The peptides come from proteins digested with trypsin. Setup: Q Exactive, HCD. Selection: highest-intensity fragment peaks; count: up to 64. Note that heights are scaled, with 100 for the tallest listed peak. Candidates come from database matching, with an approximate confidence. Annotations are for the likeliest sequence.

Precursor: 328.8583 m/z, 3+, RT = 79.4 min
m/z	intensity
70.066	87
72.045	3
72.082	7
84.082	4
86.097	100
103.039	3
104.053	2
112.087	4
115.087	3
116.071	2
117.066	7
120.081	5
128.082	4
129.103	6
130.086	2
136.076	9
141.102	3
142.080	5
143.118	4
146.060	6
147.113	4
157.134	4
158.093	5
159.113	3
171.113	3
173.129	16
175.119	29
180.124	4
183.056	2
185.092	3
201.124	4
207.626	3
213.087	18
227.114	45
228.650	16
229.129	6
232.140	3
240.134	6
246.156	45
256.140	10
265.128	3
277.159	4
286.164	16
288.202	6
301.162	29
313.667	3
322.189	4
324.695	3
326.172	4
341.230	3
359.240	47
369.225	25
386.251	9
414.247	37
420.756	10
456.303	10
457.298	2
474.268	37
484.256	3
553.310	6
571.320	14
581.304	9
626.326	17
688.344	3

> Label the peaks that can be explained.
- immonium P, 70.066
- immonium L/I, 86.097
- immonium R-NH3, 112.087
- a1, 117.066
- b2-H2O++, 142.080
- y1-NH3, 158.093
- y1, 175.119
- y3++, 180.124
- int PD-CO, 185.092
- b3++, 207.626
- int PD, 213.087
- y2-NH3, 229.129
- y2, 246.156
- y5-H2O++, 277.159
- y5++, 286.164
- b2, 301.162
- b5++, 313.667
- int LPD, 326.172
- y3-H2O, 341.230
- y3, 359.240
- a3, 386.251
- b3, 414.247
- y7++, 420.756
- y4, 474.268
- y5-H2O, 553.310
- y5, 571.320
- b5, 626.326

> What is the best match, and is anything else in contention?
[+57.0215]-SRLPDLAR 85% or something else 15%

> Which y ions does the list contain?
y1, y2, y3, y4, y5 and y7.

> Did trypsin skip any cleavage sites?
1, after R2.